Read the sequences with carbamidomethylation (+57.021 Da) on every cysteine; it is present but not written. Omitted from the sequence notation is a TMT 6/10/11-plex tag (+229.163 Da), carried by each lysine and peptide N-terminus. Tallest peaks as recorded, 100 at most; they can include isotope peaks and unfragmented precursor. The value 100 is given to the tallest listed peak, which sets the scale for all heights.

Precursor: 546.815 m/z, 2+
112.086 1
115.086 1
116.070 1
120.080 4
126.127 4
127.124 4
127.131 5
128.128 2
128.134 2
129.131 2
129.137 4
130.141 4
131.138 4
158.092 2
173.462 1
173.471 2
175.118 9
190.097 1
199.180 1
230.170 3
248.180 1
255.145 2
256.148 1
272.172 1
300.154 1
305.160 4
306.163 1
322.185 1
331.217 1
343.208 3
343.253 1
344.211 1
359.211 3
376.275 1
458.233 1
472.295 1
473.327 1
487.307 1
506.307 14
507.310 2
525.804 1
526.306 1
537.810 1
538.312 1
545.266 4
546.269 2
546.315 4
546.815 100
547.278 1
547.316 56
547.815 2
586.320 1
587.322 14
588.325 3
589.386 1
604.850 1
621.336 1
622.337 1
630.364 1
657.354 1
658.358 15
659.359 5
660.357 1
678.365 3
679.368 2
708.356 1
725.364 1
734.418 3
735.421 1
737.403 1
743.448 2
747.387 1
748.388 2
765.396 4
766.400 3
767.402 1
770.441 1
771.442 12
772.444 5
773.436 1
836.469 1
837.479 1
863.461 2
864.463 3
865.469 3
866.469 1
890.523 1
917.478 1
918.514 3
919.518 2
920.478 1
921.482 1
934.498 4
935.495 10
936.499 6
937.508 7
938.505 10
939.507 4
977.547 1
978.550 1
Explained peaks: 112.09 imm R-NH3, 120.08 imm F, 126.13 reporter, 127.12 reporter, 127.13 reporter, 128.13 reporter, 128.13 reporter, 129.13 reporter, 129.14 reporter, 130.14 reporter, 131.14 reporter, 158.09 y1-NH3, 175.12 y1, 230.17 whole tag, 300.15 int IDA, 305.16 y2-NH3, 306.16 y2-NH3 iso1, 322.19 y2, 331.22 a1, 359.21 b1, 472.30 b2, 506.31 y4, 507.31 y4 iso1, 537.81 prec-H2O++, 538.31 prec-H2O++ iso1, 546.82 prec++, 547.32 prec++ iso1, 547.82 prec++ iso2, 587.32 b3, 588.33 b3 iso1, 621.34 y5, 622.34 y5 iso1, 630.36 a4, 658.36 b4, 659.36 b4 iso1, 660.36 b4 iso2, 734.42 y6, 735.42 y6 iso1, 743.45 a5, 771.44 b5, 772.44 b5 iso1, 918.51 b6, 919.52 b6 iso1
Likeliest peptide: EIDAIFR
Match confidence: 0.99
Formula: C47[13C]4H82N11[15N]O14 | Intensity explained: 74% | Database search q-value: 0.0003 | Source protein: Xaa-Pro aminopeptidase (CTHT_0024740, G0S5L9) | Residues: 262-268 | Species: Chaetomium thermophilum | Order not fixed by the main ion series: none

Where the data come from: Material from Thermochaetoides thermophila was analysed. The sample: strain: CGMCC 3.17990; material: mycelium; medium: CCM medium; time: 3 days growth; temperature: 30, 50 and 55 °C mixed in one TMT set; fraction: 1. The protease here was trypsin. Peptides were fragmented with HCD and the spectra were recorded on Q Exactive Plus.